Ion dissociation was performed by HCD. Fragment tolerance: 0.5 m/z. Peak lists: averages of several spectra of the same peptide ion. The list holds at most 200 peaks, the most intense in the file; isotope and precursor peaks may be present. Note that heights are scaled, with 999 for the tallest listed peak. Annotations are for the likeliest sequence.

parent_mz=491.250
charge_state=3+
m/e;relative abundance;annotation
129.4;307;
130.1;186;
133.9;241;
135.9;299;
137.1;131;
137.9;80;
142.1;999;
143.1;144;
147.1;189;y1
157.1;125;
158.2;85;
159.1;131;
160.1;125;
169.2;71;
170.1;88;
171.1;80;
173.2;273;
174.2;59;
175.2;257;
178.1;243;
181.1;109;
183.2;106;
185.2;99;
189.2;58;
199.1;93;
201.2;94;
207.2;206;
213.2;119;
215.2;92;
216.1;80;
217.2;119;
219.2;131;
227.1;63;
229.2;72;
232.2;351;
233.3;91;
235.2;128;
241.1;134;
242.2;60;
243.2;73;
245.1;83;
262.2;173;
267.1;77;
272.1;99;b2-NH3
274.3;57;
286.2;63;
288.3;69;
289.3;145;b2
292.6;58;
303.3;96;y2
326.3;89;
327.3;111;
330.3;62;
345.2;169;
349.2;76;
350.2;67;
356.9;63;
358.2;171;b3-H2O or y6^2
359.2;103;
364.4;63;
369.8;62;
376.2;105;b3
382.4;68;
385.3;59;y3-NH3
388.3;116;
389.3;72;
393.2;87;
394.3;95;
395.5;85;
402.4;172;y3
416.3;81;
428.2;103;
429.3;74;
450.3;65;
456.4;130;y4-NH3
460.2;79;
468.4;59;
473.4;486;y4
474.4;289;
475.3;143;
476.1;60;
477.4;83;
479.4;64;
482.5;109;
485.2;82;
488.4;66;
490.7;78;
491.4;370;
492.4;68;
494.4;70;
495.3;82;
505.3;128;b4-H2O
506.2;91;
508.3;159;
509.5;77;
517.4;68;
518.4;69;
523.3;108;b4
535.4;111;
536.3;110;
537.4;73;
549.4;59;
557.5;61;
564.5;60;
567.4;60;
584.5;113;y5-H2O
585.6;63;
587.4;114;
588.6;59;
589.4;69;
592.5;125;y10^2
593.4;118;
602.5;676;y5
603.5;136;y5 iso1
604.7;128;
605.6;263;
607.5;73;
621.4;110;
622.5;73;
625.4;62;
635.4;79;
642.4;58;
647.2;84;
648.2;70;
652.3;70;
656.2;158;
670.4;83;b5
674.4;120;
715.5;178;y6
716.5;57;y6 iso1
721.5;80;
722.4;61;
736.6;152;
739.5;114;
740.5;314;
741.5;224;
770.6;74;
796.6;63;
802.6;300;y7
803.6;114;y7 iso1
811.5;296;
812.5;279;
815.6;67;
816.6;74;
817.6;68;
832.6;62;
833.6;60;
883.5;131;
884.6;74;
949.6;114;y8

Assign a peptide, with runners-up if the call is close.
C(+57.02)QSFFSLEAVRK
ID confidence: firm, 99%

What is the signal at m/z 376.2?
The ion at m/z 376.2 is b3, corresponding to the first 3 residues (CQS), charge 1+.

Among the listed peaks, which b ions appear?
b2, b3, b4 and b5.

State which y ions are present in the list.
y1, y2, y3, y4, y5, y6, y7, y8 and y10.